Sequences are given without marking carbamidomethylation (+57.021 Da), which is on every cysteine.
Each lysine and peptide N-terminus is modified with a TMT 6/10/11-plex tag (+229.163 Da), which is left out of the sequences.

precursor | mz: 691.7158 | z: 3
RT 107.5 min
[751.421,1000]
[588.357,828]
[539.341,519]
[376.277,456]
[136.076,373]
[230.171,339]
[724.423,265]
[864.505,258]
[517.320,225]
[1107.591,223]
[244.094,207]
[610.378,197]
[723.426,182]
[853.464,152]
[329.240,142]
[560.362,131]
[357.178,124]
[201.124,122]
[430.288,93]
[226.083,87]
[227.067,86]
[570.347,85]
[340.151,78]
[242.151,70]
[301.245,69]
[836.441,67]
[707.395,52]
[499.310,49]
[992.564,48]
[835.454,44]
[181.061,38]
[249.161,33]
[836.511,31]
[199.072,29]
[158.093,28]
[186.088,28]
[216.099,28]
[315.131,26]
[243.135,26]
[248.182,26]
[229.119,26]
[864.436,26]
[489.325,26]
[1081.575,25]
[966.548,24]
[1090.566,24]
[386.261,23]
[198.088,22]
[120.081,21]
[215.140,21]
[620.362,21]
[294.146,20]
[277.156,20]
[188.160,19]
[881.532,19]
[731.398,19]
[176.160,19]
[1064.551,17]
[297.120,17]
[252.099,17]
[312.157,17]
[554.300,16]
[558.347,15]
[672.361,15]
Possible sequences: {"VTSAYLQDIENAYK": "99%"}
Mods: only the fixed ones
Chemical formula: C88[13C]8H151N19[15N]2O29
Share of listed intensity explained: 92%
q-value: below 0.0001
From protein: NADH dehydrogenase [ubiquinone] 1 alpha subcomplex subunit 10, mitochondrial (Ndufa10, Q99LC3)
Organism: Mus musculus
Order not shown by the fragments: none
Ions assigned:
[751.421,1000] b5
[588.357,828] b4
[539.341,519] y2
[376.277,456] y1
[136.076,373] imm. Y
[230.171,339] intact tag
[724.423,265] y4
[864.505,258] b6
[517.320,225] b3
[1107.591,223] b8
[244.094,207] int(QD)
[610.378,197] y3
[723.426,182] a5
[853.464,152] y5
[329.240,142] b1
[560.362,131] a4
[357.178,124] int(LQD)
[201.124,122] int(DI-CO)
[430.288,93] b2
[226.083,87] ?
[227.067,86] ?
[570.347,85] b4-H2O
[340.151,78] ?
[242.151,70] int(LQ)
[301.245,69] a1
[836.441,67] y5-NH3
[707.395,52] y4-NH3
[499.310,49] b3-H2O
[992.564,48] b7
[835.454,44] y5-H2O
[181.061,38] ?
[249.161,33] int(YL-CO)
[836.511,31] a6
[199.072,29] ?
[158.093,28] int(NA-CO)
[186.088,28] int(NA)
[216.099,28] int(QD-CO)
[315.131,26] int(ENA)
[243.135,26] int(IE)
[248.182,26] ?
[229.119,26] int(DI)
[864.436,26] y13-NH3²⁺
[489.325,26] a3
[1081.575,25] y7
[966.548,24] y6
[1090.566,24] b8-NH3
[386.261,23] ?
[198.088,22] ?
[120.081,21] ?
[215.140,21] int(IE-CO)
[620.362,21] ?
[294.146,20] ?
[277.156,20] int(YL)
[188.160,19] ?
[881.532,19] ?
[731.398,19] ?
[176.160,19] ?
[1064.551,17] y7-NH3
[297.120,17] int(ENA-H2O)
[252.099,17] ?
[312.157,17] ?
[554.300,16] ?
[558.347,15] ?
[672.361,15] ?

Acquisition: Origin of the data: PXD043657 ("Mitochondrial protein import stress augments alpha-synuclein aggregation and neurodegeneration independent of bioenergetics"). The specimen is from Mus musculus. Protease: trypsin. Instrument = Orbitrap Fusion Lumos.